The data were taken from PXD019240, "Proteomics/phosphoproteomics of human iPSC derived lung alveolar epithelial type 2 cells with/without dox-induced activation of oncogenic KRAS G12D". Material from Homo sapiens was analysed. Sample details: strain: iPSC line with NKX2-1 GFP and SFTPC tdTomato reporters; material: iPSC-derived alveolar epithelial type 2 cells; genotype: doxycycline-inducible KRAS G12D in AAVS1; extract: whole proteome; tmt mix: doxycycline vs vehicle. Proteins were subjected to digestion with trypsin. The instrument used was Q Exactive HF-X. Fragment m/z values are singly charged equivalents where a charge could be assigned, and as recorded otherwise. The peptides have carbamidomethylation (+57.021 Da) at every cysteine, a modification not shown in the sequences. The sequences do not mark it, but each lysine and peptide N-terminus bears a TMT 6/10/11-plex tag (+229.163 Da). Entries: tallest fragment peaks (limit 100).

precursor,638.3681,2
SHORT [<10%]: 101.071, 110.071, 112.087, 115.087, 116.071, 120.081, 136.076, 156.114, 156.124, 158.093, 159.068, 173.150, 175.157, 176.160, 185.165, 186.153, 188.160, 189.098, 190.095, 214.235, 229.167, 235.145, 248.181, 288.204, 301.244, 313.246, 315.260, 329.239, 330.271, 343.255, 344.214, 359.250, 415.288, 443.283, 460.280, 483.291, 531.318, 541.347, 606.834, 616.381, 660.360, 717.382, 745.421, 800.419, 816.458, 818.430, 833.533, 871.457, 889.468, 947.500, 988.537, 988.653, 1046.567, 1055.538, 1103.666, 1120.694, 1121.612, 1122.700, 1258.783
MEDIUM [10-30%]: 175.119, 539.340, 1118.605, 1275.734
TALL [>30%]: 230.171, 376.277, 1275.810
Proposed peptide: VMAEGTAVLR, 0.99
Modified residues: only the fixed ones
Formula: C52[13C]4H99N14[15N]O16S
Precursor mass error: -0.2 ppm
Backbone bonds with an ion: 9 of 9
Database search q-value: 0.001
Stretches of unproven order: none
Annotated peaks: y_1 175.12, y_2 288.20, y_6 616.38, y_7 745.42, y_8 816.46, y_9 947.50, b_1 329.24, b_2 460.28, b_3 531.32, b_4 660.36, b_5 717.38, b_6 818.43, b_7 889.47, b_8 988.54, y_1-NH3 158.09, y_5-H2O 541.35, b_6-H2O 800.42, b_7-H2O 871.46, a_1 301.24, p 1275.73, imm. R-NH3 112.09, intact tag 230.17